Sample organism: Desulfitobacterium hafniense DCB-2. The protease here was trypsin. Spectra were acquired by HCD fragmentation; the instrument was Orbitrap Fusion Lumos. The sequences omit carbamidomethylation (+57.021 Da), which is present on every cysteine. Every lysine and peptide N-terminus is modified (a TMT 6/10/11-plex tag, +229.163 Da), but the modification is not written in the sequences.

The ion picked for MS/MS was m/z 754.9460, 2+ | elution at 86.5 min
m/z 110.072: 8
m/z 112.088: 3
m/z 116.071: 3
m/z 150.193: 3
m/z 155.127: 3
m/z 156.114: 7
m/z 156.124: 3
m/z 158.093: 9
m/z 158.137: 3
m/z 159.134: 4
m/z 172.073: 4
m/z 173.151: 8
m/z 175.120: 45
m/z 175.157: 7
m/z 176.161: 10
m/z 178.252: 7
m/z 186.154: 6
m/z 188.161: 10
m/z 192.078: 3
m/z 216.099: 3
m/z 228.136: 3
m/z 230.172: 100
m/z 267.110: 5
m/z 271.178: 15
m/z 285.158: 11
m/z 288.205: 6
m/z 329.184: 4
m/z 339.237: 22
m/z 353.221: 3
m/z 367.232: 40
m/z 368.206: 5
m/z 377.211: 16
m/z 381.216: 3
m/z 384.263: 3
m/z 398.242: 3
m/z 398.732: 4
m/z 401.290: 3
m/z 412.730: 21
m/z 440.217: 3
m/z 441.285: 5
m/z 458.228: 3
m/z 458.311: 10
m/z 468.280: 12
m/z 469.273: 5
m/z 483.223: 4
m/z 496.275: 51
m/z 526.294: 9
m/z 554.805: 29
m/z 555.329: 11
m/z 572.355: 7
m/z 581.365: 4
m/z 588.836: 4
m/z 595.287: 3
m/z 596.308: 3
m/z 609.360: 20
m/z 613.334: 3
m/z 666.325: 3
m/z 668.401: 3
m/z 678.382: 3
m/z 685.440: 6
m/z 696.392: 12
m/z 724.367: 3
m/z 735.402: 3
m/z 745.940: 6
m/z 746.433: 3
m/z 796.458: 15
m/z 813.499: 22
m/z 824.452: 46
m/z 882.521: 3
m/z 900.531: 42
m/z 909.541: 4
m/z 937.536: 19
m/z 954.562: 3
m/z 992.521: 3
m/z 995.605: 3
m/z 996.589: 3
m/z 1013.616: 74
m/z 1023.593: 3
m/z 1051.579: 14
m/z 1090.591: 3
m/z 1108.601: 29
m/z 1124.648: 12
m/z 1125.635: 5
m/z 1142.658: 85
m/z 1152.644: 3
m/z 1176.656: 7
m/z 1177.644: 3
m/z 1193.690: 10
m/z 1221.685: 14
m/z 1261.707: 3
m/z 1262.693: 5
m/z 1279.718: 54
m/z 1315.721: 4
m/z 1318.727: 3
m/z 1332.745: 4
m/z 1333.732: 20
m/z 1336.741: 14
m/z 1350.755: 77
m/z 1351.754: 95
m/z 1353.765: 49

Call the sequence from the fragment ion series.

The uncharged mass of the precursor at m/z 754.9460 (2+) is 1507.877 Da.

With water plus a proton (19.018) as the starting point, the y ladder from the C-terminus reads:
y1 175.120: +156.102 = R
y2 288.205: +113.085 = L/I
y3 401.290: +113.085 = L/I
y4 458.311: +57.021 = G
y5 572.355: +114.044 = N
y6 685.440: +113.085 = L/I
y? 813.499: +128.059 = possibly Q, or A + G
y? 900.531: +87.032 = S
y? 1013.616: +113.085 = L/I
y? 1142.658: +129.042 = E
Gap between the last y ion and the whole peptide (MH+): 366.23 = H with the terminal +229.16

b series | from N-terminus | start H+ (1.007):
b1 367.232: +366.225 = H with the terminal +229.16
b2 496.275: +129.043 = E
b3 609.360: +113.085 = L/I
b4 696.392: +87.032 = S
b? 824.452: +128.060 = possibly Q, or A + G
b? 937.536: +113.084 = L/I
b? 1051.579: +114.043 = N
b? 1108.601: +57.022 = G
b? 1221.685: +113.084 = L/I
Last b ion to whole peptide (MH+, less water): 269.19 = possibly L/I + R

Result: HELS(128.060 Da)LNGLLR, incomplete where a mass is shown. Each L may be isoleucine.

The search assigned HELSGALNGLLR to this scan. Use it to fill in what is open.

GA weighs 128.059, for the gap of 128.060.
The peptide's calculated mass is 1507.867 Da.

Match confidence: firm
Identified fragments: 175.120 (y1 +R), 288.205 (y2 +L), 401.290 (y3 +L), 458.311 (y4 +G), 572.355 (y5 +N), 685.440 (y6 +L), 813.499 (y8 +GA), 900.531 (y9 +S), 1013.616 (y10 +L), 1142.658 (y11 +E), 367.232 (b1 +H), 496.275 (b2 +E), 609.360 (b3 +L), 696.392 (b4 +S), 824.452 (b6 +GA), 412.730 (b6^2+), 937.536 (b7 +L), 469.273 (b7^2+), 1051.579 (b8 +N), 526.294 (b8^2+), 1108.601 (b9 +G), 554.805 (b9^2+), 1221.685 (b10 +L), 158.093 (y1-NH3), 271.178 (y2-NH3), 384.263 (y3-NH3), 441.285 (y4-NH3), 555.329 (y5-NH3), 882.521 (y9-H2O), 995.605 (y10-H2O), 996.589 (y10-NH3), 1124.648 (y11-H2O), 1125.635 (y11-NH3), 678.382 (b4-H2O), 735.402 (b5-H2O), 1090.591 (b9-H2O), 339.237 (a1), 468.280 (a2), 581.365 (a3), 668.401 (a4), 796.458 (a6), 909.541 (a7), 1193.690 (a10), 745.940 (precursor-H2O^2+), 746.433 (precursor-NH3^2+), 172.073 (internal NG), 216.099 (internal SGA), 228.136 (internal LN), 285.158 (internal LNG), 329.184 (internal LSGA), 398.242 (internal LNGL), 110.072 (imm(H)), 112.088 (imm(R-NH3)), 230.172 (intact tag)